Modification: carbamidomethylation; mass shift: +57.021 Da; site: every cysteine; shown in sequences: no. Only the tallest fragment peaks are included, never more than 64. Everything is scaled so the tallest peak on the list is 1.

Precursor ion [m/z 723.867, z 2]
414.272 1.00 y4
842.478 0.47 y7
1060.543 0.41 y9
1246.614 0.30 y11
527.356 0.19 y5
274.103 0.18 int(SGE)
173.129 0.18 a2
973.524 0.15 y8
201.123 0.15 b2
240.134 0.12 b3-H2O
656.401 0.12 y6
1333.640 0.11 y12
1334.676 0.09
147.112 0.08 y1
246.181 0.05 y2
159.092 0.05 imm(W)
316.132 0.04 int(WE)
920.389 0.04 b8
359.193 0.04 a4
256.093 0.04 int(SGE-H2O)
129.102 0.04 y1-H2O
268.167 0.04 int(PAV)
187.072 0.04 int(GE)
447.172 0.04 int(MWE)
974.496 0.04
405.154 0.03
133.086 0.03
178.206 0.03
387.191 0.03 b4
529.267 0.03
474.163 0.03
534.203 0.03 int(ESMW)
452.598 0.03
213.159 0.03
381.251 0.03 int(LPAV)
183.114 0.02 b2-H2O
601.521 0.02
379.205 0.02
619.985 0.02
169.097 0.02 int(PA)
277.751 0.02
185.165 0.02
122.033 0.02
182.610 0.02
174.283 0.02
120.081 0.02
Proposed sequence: LSGESMWELPAVK (0.99)
Formula: C65H103N15O20S
Calculated mass: 1445.7225 Da
Share of listed intensity explained: 89%
Bonds covered: 10 of 12
Neutral mass: 1445.719 Da
Residues the ladder does not order: G3-E4, P10-A11

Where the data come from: Species in the dataset: Spodoptera frugiperda and Trichoplusia ni. Sample details: strain: High Five; material: cells; extract: tryptic peptides, high pH reversed-phase prefractionated; method: MaxQuant Andromeda peak list, HCD FTMS. Digestion was done with trypsin. Where isotope peaks gave a fragment's charge, it was converted to its singly charged m/z.